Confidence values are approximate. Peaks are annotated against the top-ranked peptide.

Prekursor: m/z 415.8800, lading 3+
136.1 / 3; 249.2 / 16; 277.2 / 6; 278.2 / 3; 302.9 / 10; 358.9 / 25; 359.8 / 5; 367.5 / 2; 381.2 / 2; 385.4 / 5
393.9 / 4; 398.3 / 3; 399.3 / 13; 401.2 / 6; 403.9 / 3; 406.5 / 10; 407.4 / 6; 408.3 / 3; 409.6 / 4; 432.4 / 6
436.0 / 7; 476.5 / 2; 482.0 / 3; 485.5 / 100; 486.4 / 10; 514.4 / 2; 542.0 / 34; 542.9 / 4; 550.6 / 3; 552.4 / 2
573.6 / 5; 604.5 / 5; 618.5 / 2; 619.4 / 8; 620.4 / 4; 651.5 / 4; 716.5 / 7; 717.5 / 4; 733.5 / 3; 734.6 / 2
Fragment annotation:
| m/z | ion |
|---|---|
| 432.4 | y4 |
| 618.5 | y5 |
| 733.5 | y6 |
| 485.5 | y8++ |
| 542.0 | y9++ |
| 277.2 | b2 |
| 249.2 | a2 |
Best match: YLVHDWGIDK (confidence 99%)
PTMs: none | Molecular formula: C59H84N14O16 | Theoretical neutral mass: 1244.6190 Da | Error: -0.6 ppm | Share of listed intensity explained: 48% | Backbone bonds with an ion: 5 of 9 | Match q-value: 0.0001 | Measured neutral mass: 1244.618 Da | Order taken from the database: V3-H4, G7-K10

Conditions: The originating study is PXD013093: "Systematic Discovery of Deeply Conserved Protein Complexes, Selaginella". Material from Selaginella moellendorffii was analysed. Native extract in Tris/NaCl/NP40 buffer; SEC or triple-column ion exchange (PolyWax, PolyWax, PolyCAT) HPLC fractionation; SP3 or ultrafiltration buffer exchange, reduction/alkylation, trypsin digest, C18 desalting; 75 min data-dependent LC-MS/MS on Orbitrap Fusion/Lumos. The sample: run type: fraction series; material: green tissue; extract: native protein extract, size exclusion chromatography; fraction: SEC fraction 26. For digestion, trypsin was used. For these measurements the instrument was Orbitrap Fusion Lumos. Low-resolution MS/MS; allow 0.5 m/z on fragment masses.